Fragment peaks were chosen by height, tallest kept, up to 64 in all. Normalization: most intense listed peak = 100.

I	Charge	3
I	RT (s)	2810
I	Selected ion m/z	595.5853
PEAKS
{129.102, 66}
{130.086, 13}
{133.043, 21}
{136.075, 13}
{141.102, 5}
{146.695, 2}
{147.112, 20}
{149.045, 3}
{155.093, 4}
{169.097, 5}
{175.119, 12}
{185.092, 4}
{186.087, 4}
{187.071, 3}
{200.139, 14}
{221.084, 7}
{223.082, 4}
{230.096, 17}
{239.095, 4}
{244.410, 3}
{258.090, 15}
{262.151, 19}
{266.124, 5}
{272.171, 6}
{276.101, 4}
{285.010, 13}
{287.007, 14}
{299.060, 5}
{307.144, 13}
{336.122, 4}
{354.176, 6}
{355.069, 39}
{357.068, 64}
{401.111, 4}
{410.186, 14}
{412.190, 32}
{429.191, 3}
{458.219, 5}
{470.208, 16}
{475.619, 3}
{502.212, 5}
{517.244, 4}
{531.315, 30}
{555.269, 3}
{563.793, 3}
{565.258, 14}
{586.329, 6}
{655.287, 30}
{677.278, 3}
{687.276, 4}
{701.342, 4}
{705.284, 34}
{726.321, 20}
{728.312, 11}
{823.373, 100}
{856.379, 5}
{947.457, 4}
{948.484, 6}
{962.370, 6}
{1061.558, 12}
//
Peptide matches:
#1 AKEEC[Carbamidomethyl]SPC[Carbamidomethyl]PAGQYC[Carbamidomethyl]K | 99%
Mods: carbamidomethylation on C5, carbamidomethylation on C8 and carbamidomethylation on C14 | Calculated monoisotopic mass: 1783.7328 Da | Mass error: +0.7 ppm | Cleavages seen: 9 of 14 | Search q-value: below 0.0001 | Residues the ladder does not order: A1-K2, C5-S6, P7-C8, G11-Q12
Ions assigned: 823.373 = y7, 129.102 = y1-H2O, 705.284 = b6, 412.190 = y7^2+, 655.287 = y5, 133.043 = immonium C(cam), 726.321 = y6, 147.112 = y1, 470.208 = y3, 200.139 = b2, 307.144 = y2, 136.075 = immonium Y, 130.086 = y1-NH3, 354.176 = internal PAGQ, 962.370 = b8, 458.219 = b4, 687.276 = b6-H2O

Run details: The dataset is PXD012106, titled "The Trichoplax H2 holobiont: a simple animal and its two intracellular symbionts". Taxonomy: Trichoplax sp. H2. Sample conditions: material: whole animals. Digestion: trypsin. Acquisition details: instrument Q Exactive, fragmentation HCD.